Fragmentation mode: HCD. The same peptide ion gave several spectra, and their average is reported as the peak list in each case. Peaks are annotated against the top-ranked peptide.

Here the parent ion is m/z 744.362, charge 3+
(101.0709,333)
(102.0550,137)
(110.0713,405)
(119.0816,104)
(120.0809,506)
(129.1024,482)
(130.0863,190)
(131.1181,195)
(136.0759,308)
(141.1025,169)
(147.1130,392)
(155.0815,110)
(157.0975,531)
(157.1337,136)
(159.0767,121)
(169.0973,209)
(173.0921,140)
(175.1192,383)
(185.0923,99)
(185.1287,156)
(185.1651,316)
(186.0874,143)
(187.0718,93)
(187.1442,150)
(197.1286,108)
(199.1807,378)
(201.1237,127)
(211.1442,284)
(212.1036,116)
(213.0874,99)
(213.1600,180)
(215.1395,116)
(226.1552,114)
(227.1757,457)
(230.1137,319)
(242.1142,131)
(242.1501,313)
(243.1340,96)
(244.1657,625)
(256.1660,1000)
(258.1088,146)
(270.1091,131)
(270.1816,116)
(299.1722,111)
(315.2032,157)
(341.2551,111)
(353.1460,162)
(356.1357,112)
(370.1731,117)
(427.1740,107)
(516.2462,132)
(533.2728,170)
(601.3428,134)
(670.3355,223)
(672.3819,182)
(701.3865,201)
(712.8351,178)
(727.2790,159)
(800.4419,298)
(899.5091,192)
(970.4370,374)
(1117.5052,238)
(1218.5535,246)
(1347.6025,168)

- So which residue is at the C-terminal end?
  Lysine (K).

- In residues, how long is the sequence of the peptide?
  Residues: 20.

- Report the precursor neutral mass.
  In daltons, 2230.064, from (m/z − 1.00728) × 3.

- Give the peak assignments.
  147.11 (y1 +K); 244.17 (y2 +P); 315.20 (y3 +A); 533.27 (y4 +W(diox)); 670.34 (y5 +H); 970.44 (y8 +GNE); 1117.51 (y9 +F); 1218.55 (y10 +T); 1347.60 (y11 +E); 157.10 (b2 +VG); 256.17 (b3 +V); 130.09 (y1-NH3); 226.16 (y2-H2O); 516.25 (y4-NH3); 129.10 (a2); 141.10 (AP-CO internal); 159.08 (GT internal); 169.10 (AP internal); 185.17 (VL-CO internal); 186.09 (QG internal); 212.10 (TQ-H2O internal); 213.16 (VL internal); 230.11 (TQ internal); 242.15 (LQ internal); 258.11 (QE internal); 270.18 (GVL internal); 299.17 (LQG internal); 356.14 (HW(diox) internal); 427.17 (HW(diox)A internal); 101.07 (Q immonium); 102.06 (E immonium); 110.07 (H immonium); 120.08 (F immonium)

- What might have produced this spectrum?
  1) VGVLQGTTQETFGNEHW(diox)APK	0.99

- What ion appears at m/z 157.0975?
  The ion observed at m/z 157.0975 is b2. It represents the first 2 residues (VG), charge 1+.

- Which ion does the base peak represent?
  The peak at m/z 256.1660 belongs to b3, i.e. the first 3 residues (VGV), charge 1+.

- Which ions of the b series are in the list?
  b2 and b3.

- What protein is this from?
  Histidine-binding periplasmic protein (hisJ, P0AEU0), residues 136 to 155.